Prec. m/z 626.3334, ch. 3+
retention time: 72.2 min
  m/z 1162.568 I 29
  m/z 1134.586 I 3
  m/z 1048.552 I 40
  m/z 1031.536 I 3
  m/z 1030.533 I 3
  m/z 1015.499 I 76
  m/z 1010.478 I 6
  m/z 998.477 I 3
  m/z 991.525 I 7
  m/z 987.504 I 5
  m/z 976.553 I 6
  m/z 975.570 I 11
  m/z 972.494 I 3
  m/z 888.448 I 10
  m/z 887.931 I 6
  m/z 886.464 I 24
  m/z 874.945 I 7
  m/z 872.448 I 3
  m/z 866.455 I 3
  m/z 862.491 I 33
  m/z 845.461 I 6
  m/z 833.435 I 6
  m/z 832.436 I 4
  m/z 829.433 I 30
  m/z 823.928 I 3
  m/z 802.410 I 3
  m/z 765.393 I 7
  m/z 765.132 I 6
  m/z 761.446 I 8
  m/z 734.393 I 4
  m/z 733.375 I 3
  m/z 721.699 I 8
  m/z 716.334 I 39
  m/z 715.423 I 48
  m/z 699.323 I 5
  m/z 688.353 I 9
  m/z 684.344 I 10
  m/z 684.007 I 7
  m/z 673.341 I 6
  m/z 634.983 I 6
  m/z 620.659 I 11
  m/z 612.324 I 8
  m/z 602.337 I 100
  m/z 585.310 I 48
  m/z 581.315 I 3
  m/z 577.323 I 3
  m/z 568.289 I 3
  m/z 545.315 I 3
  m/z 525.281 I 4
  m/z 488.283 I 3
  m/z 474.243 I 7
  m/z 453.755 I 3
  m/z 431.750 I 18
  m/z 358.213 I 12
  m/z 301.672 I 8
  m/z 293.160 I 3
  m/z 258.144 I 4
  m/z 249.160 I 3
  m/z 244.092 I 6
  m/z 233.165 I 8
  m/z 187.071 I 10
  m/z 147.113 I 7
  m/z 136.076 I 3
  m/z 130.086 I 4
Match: [Carbamyl]-GLSRQMIGEFLGNRQK
Confidence: high, 99%
Next best: -
Monoisotopic mass: 1875.9737 Da
Explained intensity: 71%
Bond coverage: 10 of 15
Peaks accounted for:
mz,ion
130.086,y1-17
147.113,y1
187.071,int(GE)
258.144,y2-17
293.160,b5^2+
301.672,y5^2+
358.213,y6^2+
431.750,y7^2+
545.315,y4
568.289,b5-17
581.315,y10^2+
585.310,b5
602.337,y5
620.659,precursor-17^3+
699.323,b6-17
715.423,y6
823.928,y14-17^2+
829.433,b7
832.436,y14^2+
845.461,y7-17
862.491,y7
886.464,b8
987.504,a9
991.525,y8
998.477,b9-17
1015.499,b9
1030.533,y9-18
1031.536,y9-17
1048.552,y9
1162.568,b10

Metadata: organism=Homo sapiens. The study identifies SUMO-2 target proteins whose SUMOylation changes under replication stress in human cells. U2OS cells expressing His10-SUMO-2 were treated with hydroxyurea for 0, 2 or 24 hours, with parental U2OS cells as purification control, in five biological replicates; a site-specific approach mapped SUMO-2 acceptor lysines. Recorded for this sample: strain: U2OS; extract: His10-SUMO-2 conjugate purification (denaturing). Enzyme: trypsin. The experiment used HCD for fragmentation.